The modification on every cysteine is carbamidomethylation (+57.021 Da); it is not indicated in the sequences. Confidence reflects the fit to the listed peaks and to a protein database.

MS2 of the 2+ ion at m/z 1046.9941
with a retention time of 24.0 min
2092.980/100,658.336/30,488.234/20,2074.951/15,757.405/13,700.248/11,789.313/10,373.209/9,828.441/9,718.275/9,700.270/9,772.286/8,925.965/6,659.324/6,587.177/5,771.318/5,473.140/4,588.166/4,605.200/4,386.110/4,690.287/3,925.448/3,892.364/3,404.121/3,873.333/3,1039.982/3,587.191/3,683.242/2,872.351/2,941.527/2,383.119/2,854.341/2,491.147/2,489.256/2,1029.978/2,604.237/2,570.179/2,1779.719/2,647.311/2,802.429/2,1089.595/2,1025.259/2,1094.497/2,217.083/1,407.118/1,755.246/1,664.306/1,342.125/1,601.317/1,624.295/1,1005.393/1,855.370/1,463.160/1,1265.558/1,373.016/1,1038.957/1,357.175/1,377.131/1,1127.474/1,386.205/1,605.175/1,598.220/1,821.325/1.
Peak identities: {"p": 2092.980, "y6": 658.336, "y4": 488.234, "y7": 757.405, "b7": 789.313, "y3": 373.209, "y8": 828.441, "b6": 718.275, "b6-18": 700.270, "b7-17": 772.286, "b7-18": 771.318, "b4-18": 473.140, "b5-17": 588.166, "b5": 605.200, "b3-18": 386.110, "a6": 690.287, "y17^2": 925.448, "b3": 404.121, "b8-17": 873.333, "b5-18": 587.191, "b8-18": 872.351, "y9": 941.527, "b4": 491.147, "int DPE": 342.125, "y5": 601.317, "b9": 1005.393, "a4": 463.160, "b11": 1265.558}
Leading candidate: ENCSNLATDFLAVGLDPEK [98%]
Mods: only the fixed ones
Share of listed intensity explained: 75%
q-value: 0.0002
Protein match: Tryptophan--tRNA ligase (trpS, B2ULC6)
Protein's organism: Akkermansia muciniphila

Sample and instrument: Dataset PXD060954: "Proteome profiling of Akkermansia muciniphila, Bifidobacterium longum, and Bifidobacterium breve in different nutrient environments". In terms of species, the sample is from Akkermansia muciniphila ATCC BAA-835. Recorded for this sample: strain: ATCC BAA-835; treatment: monoculture; medium: BHI base medium; material: cell pellet; time: 24 h. The peptides result from digestion with trypsin. Recorded on timsTOF Pro.